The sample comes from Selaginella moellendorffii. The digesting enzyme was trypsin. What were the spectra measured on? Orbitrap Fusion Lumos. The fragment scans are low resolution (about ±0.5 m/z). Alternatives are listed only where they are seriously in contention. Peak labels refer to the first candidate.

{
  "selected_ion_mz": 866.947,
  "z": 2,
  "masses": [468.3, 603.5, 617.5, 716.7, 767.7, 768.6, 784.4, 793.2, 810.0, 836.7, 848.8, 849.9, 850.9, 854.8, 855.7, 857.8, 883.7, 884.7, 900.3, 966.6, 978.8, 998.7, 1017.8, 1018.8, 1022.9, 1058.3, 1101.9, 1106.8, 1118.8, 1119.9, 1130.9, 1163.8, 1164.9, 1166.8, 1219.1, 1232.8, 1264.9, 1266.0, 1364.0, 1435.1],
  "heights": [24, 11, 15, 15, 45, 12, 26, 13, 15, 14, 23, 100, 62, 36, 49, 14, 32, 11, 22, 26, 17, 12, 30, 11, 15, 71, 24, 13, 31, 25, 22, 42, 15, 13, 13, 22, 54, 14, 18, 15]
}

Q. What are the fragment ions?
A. [(617.5, "y5"), (716.7, "y6"), (978.8, "y8"), (1106.8, "y9"), (1163.8, "y10"), (1264.9, "y11"), (1364.0, "y12"), (1435.1, "y13"), (1017.8, "b10"), (1018.8, "b10 isotope"), (1164.9, "y10 isotope"), (1266.0, "y11 isotope")]

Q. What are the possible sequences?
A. NPSAVTGQDFVSEILR
Confidence: 99%

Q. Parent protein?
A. Germin-like protein (SELMODRAFT_229747, D8TCF8), residues 46 to 61 (not unique: other genes encoding it, 1).

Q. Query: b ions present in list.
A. b10.